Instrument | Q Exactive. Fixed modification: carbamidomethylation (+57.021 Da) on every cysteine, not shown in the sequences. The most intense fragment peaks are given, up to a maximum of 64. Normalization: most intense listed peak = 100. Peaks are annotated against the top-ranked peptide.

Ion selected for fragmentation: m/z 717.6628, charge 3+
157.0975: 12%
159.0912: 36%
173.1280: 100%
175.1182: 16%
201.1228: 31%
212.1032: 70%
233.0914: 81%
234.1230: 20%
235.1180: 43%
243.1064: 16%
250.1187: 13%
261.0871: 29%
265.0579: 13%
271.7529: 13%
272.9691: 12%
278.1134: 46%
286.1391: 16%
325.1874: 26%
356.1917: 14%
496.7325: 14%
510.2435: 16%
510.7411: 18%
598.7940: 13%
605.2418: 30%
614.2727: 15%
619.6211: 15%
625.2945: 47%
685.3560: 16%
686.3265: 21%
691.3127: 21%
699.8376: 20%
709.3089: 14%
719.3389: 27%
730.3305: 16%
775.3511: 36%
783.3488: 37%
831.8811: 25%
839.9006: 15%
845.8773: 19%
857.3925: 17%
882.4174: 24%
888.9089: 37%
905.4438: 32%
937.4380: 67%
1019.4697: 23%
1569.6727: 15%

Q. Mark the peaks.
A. 175.1182 (y1 +R); 212.1032 (y3^2 +M[+15.9949]T); 783.3488 (y6 +CSL); 882.4174 (y7 +V); 1019.4697 (y8 +H); 510.2435 (y8^2); 775.3511 (y12^2); 831.8811 (y13^2 +L); 888.9089 (y14^2 +N); 937.4380 (y15^2 +P); 625.2945 (y15^3); 278.1134 (b2 +YN); 709.3089 (y11-18^2); 905.4438 (y15-64^2); 261.0871 (b2-17); 250.1187 (a2); 325.1874 (int(PNL)); 159.0912 (imm W); 510.7411 (y8^2 isotope)

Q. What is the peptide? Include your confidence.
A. YNPNLNTWEHVCSLM[+15.9949]TR (99%)